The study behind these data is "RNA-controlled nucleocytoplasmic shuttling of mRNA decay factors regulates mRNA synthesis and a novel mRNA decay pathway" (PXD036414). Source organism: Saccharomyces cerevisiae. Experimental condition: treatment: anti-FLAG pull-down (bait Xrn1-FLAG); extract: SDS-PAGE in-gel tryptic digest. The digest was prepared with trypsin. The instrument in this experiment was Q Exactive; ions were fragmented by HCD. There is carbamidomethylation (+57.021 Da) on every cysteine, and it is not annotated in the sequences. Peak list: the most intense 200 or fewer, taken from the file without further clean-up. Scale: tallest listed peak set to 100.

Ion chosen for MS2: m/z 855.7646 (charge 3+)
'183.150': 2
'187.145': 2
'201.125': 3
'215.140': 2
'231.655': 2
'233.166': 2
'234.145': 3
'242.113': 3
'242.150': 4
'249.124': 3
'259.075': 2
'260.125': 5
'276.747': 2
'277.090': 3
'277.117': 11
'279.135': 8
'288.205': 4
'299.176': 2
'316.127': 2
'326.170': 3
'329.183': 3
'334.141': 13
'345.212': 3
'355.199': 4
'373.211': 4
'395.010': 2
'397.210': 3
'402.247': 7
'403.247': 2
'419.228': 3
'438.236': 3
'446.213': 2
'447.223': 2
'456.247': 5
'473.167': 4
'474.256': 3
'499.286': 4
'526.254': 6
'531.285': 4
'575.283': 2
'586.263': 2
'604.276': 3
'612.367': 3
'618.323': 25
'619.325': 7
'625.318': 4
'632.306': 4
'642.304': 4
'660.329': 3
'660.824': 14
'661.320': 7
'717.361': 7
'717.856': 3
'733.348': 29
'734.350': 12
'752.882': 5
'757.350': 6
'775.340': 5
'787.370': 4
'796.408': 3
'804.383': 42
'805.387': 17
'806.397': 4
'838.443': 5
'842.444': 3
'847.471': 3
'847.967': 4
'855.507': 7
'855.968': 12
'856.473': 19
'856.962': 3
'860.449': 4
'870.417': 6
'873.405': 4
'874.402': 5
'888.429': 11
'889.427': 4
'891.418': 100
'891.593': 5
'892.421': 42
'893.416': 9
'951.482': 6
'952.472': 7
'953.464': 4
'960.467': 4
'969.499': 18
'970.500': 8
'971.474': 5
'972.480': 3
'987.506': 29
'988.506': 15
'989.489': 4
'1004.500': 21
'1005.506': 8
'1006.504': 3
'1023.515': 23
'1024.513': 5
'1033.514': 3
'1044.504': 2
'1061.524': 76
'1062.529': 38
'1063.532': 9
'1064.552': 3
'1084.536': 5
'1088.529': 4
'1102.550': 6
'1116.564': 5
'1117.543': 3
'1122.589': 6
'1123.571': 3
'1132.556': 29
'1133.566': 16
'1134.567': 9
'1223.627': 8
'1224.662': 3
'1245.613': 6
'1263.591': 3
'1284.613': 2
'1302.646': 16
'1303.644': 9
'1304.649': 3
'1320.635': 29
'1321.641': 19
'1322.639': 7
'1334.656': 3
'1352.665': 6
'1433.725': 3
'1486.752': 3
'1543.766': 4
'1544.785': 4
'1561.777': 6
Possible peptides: {"TGTLTGEDLVFEGLAGISADSENIR": 0.99}
Formula: C109H177N29O42 | Calculated mass: 2564.2606 Da | Precursor error: +4.4 ppm | Matched intensity: 74% | Species: Saccharomyces cerevisiae | Residues the ladder does not order: T1-T3, F11-E12, S21-E22, I24-R25
Fragment assignments: 288.21 y2 | 402.25 y3 | 618.32 y5 | 733.35 y6 | 804.38 y7 | 891.42 y8 | 446.21 y8++ | 1004.50 y9 | 1061.52 y10 | 1132.56 y11 | 1302.65 y13 | 260.13 b3 | 373.21 b4 | 474.26 b5 | 531.29 b6 | 660.33 b7 | 775.34 b8 | 888.43 b9 | 987.51 b10 | 1263.59 b12 | 1320.64 b13 | 1433.73 b14 | 1561.78 b16 | 787.37 y7-NH3 | 873.41 y8-H2O | 874.40 y8-NH3 | 1044.50 y10-NH3 | 1088.53 y21-NH3++ | 1223.63 y24-H2O++ | 242.11 b3-H2O | 355.20 b4-H2O | 456.25 b5-H2O | 642.30 b7-H2O | 757.35 b8-H2O | 870.42 b9-H2O | 969.50 b10-H2O | 1116.56 b11-H2O | 1245.61 b12-H2O | 1486.75 b15-H2O | 1543.77 b16-H2O | 345.21 a4 | 187.15 int. TL-CO | 201.13 int. IS | 215.14 int. TL | 242.15 int. GLA | 249.12 int. FE-CO | 277.12 int. FE | 329.18 int. AGIS | 334.14 int. FEG | 447.22 int. FEGL | 403.25 y3 iso1 | 619.33 y5 iso1 | 734.35 y6 iso1 | 805.39 y7 iso1 | 806.40 y7 iso2 | 889.43 b9 iso1 | 892.42 y8 iso1 | 970.50 b10-H2O iso1 | 988.51 b10 iso1 | 1005.51 y9 iso1 | 1006.50 y9 iso2 | 1062.53 y10 iso1 | 1063.53 y10 iso2 | 1133.57 y11 iso1 | 1134.57 y11 iso2 | 1303.64 y13 iso1 | 1304.65 y13 iso2 | 1321.64 b13 iso1 | 1322.64 b13 iso2